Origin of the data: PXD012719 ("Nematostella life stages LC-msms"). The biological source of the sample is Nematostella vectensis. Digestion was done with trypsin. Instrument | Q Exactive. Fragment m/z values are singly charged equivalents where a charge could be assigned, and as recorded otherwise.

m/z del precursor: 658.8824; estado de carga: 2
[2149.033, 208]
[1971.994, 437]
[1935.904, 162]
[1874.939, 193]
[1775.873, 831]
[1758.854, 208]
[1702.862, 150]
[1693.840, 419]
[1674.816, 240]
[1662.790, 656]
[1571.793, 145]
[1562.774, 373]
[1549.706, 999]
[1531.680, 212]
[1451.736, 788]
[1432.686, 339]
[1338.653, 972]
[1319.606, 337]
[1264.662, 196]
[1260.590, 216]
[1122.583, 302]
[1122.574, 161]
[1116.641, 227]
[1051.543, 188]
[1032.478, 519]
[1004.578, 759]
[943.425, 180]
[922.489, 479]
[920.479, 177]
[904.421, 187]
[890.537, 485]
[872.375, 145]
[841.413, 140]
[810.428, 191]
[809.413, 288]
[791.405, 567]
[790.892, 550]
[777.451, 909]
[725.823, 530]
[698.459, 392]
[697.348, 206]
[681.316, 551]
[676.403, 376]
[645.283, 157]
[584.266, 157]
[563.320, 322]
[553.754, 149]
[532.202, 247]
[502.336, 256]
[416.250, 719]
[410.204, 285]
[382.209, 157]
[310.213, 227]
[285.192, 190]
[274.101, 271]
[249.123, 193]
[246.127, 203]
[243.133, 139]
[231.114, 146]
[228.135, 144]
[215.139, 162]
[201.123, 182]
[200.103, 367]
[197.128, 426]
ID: AGALNLTLFPTAK (prob. 0.99)
PTMs: none | Calculated monoisotopic mass: 1315.7500 Da | Matched intensity: 20% | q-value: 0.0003 | From protein: pseudouridine 5'-phosphatase (NEMVEDRAFT_v1g191239, A7SM45) | Taxon: Nematostella vectensis | Observed mass: 1315.750 Da | Order not fixed by the main ion series: A1-A3, P10-K13
Fragment matches:
416.250  y4
563.320  y5
676.403  y6
777.451  y7
890.537  y8
1004.578  y9
200.103  b3
201.123  y2-17
410.204  b5-17